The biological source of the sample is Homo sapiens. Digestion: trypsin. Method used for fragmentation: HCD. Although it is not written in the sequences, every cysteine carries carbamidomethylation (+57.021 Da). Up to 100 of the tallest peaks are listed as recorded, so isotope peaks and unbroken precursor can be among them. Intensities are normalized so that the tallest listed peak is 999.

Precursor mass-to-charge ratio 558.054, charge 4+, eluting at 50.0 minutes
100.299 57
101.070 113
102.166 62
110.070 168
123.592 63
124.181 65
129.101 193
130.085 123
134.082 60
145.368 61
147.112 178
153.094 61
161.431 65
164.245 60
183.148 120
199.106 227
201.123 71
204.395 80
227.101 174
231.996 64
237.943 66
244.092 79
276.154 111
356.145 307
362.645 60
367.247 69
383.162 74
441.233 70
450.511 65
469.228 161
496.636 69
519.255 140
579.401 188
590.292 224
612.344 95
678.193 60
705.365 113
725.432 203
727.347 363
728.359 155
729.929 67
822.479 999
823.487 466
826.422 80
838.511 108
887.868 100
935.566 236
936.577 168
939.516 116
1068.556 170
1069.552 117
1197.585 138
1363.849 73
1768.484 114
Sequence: PIRLVQDLPEELVHAGWEK
Probability correct: 99%
Calculated monoisotopic mass: 2228.1954 Da | Share of listed intensity explained: 71% | Bonds covered: 13 of 18 | From protein: mRNA (2'-O-methyladenosine-N(6)-)-methyltransferase (PCIF1, Q9H4Z3) | Organism: Homo sapiens | Observed mass: 2228.187 Da | Residues whose order the peaks leave open: P1-R3, L4-V5, Q6-D7, G16-W17
Peaks accounted for:
822.479 b7
823.487 b7 iso1
727.347 y6
356.145 int. PEE
935.566 b8
199.106 int. PE-CO
590.292 y5
129.101 y1-H2O
579.401 b5
147.112 y1
227.101 int. PE
1068.556 y9
936.577 b8 iso1
110.070 imm(H)
469.228 int. LPEE
519.255 y4
1197.585 y10
130.085 y1-NH3
183.148 a2
1069.552 y9 iso1
939.516 y8
101.070 imm(Q)
276.154 y2
826.422 y7
244.092 int. QD
367.247 b3